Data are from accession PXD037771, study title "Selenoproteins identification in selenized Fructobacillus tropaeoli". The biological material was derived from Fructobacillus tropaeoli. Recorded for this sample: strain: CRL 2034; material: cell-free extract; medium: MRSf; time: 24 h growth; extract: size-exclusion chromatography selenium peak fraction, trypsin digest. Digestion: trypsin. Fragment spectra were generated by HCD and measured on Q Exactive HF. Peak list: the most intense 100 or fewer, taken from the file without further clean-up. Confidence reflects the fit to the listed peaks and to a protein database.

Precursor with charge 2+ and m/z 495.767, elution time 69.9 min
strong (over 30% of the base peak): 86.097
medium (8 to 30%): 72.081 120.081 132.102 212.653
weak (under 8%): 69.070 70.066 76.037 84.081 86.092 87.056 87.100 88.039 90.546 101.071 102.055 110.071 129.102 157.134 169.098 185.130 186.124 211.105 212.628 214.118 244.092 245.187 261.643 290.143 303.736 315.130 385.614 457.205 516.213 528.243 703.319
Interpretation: NVNEAFAIL
Confidence: high, 98%
Modifications: none
Molecular formula: C45H71N11O14
Cleavages seen: 5 of 8
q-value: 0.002
Protein match: Large ribosomal subunit protein uL22 (rplV, A0A3F3H3R2)
Residues: 33-41
Termini: one end was not made by the enzyme
Residues whose order the peaks leave open: N1-V2, N3-E4, F6-A7
Peak labels: 86.097 imm. L/I, 132.102 y_1, 120.081 imm. F, 72.081 imm. V, 186.124 a_2, 315.130 internal-NEA, 157.134 internal-AI-CO, 214.118 b_2, 245.187 y_2, 87.100 imm. L/I isotope, 457.205 b_4, 244.092 internal-NE, 528.243 b_5, 102.055 imm. E, 87.056 a_1, 185.130 internal-AI